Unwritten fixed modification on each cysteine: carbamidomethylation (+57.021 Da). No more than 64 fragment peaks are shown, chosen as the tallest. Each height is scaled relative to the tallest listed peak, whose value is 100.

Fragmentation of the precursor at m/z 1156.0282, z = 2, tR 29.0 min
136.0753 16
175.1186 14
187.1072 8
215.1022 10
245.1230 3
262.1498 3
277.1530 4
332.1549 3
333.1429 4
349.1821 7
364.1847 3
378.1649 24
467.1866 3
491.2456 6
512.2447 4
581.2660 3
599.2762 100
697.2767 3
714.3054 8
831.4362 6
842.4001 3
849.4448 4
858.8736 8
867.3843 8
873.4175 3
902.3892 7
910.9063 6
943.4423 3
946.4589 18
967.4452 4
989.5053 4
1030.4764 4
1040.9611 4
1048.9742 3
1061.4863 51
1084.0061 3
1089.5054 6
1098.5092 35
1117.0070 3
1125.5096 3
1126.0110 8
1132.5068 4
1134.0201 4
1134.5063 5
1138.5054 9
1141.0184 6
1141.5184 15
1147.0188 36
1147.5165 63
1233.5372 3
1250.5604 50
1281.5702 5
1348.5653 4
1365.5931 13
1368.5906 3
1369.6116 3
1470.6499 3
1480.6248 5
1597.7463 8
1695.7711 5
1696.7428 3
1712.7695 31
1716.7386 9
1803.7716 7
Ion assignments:
ion	m/z
y1	175.1186
y2	262.1498
y3	349.1821
y4	512.2447
y5	599.2762
y6	714.3054
y7	842.4001
y8	943.4423
y9	1030.4764
y11	1250.5604
y12	1365.5931
y13	1480.6248
y15^2	867.3843
y16^2	910.9063
y17^2	967.4452
y18^2	1048.9742
y19^2	1098.5092
b2	215.1022
b3	378.1649
b4	491.2456
b7	831.4362
b8	946.4589
b9	1061.4863
b11	1281.5702
b12	1368.5906
b14	1597.7463
b15	1712.7695
y2-17	245.1230
y3-17	332.1549
y5-18	581.2660
y6-17	697.2767
y11-17	1233.5372
y12-17	1348.5653
y15-17	1716.7386
y15-17^2	858.8736
y16-17	1803.7716
y16-17^2	902.3892
y19-18^2	1089.5054
a2	187.1072
precursor-18^2	1147.0188
precursor-17^2	1147.5165
int YL	277.1530
int YLS	364.1847
immonium Y	136.0753
Ranked matches: {"DVYLSPRDDGYSTKDSYSSR": "confident"}
PTMs: none; Elemental formula: C98H147N27O38; Calculated mass: 2310.0400 Da; Backbone bonds with an ion: 17 of 19; Order not fixed by the main ion series: P6-R7, G10-Y11

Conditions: The sample derives from Homo sapiens. The sample: clinical group: histologically normal; time: fetal; material: testis; extract: basic reversed-phase peptide fractionation; method: basic reversed-phase fractionation, LTQ Orbitrap Elite; fraction: 29. Enzyme used for proteolysis: trypsin. Peptide fragmentation: HCD.